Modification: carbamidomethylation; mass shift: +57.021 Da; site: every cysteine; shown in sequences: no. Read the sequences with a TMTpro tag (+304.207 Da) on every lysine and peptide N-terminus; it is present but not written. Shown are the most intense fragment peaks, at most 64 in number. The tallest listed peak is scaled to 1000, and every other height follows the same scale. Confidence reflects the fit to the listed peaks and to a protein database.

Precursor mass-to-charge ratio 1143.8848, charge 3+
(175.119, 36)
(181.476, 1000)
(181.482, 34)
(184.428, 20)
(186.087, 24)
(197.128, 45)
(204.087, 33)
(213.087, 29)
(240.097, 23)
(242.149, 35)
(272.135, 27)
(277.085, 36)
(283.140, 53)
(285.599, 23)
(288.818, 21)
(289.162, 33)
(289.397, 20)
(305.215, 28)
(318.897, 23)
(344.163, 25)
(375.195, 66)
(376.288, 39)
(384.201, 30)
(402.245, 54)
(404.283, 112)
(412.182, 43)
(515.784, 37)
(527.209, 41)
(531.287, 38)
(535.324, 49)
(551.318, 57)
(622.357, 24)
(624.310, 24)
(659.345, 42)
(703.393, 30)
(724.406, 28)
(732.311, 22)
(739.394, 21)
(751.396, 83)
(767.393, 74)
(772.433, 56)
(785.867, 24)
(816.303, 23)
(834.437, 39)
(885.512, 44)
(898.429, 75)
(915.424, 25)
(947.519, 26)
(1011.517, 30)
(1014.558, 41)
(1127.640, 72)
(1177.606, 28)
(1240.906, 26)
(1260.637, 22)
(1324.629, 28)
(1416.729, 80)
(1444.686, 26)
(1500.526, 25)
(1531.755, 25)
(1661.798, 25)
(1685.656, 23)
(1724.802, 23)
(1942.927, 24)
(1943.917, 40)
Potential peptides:
#1 VMSEM[Oxidation]LTEM[Oxidation]VPGQEDSSDLELLQELNR: 75%
#2 VM[Oxidation]SEMLTEM[Oxidation]VPGQEDSSDLELLQELNR: 25%
The doubt is over which residue is modified.
Measured neutral mass: 3428.633 Da
Peak labels (first sequence): y1 = 175.119, y2-NH3 = 272.135, internal-PGQ = 283.140, y2 = 289.162, cleaved tag = 305.215, internal-M[Oxidation]VP = 344.163, a1 = 376.288, y3 = 402.245, b1 = 404.283, internal-PGQE = 412.182, internal-PGQED = 527.209, y4 = 531.287, b2 = 535.324, b3 = 622.357, y5 = 659.345, b4 = 751.396, y6 = 772.433, b5-CH4SO = 834.437, y7 = 885.512, b5 = 898.429, b6-CH4SO = 947.519, b6 = 1011.517, y8 = 1014.558, y9 = 1127.640, b8-CH4SO = 1177.606, y12 = 1416.729, y13 = 1531.755, y17 = 1942.927, y17 13C = 1943.917

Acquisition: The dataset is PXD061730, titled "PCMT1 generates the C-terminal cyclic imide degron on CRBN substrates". Species in the dataset: Homo sapiens and Mus musculus. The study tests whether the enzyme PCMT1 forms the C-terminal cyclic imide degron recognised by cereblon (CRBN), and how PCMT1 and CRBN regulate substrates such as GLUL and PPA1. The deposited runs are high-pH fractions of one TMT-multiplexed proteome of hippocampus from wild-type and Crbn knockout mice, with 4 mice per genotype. Conditions of this sample: run type: fraction series; material: hippocampus; tmt channels: wild type and Crbn knockout mice (4 each); fraction: 4. Proteins were cut into peptides with trypsin. Mass spectrometer: Orbitrap Eclipse. Fragmentation method: HCD.